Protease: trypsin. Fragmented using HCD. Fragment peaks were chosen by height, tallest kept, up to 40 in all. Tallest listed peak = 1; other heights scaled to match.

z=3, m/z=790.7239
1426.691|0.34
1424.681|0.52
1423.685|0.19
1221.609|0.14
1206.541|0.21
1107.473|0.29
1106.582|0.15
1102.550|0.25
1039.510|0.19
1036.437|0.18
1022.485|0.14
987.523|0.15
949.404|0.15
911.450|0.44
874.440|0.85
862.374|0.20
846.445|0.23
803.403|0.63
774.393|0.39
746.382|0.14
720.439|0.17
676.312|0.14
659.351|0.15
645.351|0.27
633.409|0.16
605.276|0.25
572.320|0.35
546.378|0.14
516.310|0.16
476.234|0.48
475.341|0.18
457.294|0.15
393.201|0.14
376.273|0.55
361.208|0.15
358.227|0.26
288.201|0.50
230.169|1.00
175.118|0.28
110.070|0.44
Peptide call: (+229.16)-QVDSSGAIDTQQHEEVELR, 99%
Modified residues: a TMT 6/10/11-plex tag on the N-terminus
Formula: C95[13C]4H161N28[15N]O38
Theoretical neutral mass: 2369.1662 Da
Share of listed intensity explained: 60%
Cleavages seen: 16 of 18
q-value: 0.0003
Residues whose order the peaks leave open: T10-Q11, V16-E17
Matched peaks: 175.12 -> y1+; 288.20 -> y2+; 516.31 -> y4+; 645.35 -> y5+; 774.39 -> y6+; 911.45 -> y7+; 1039.51 -> y8+; 358.23 -> b1+; 457.29 -> b2+; 572.32 -> b3+; 659.35 -> b4+; 746.38 -> b5+; 803.40 -> b6+; 874.44 -> b7+; 987.52 -> b8+; 1102.55 -> b9+; 1022.49 -> y8-NH3+; 846.45 -> a7+; 110.07 -> imm(H); 230.17 -> intact tag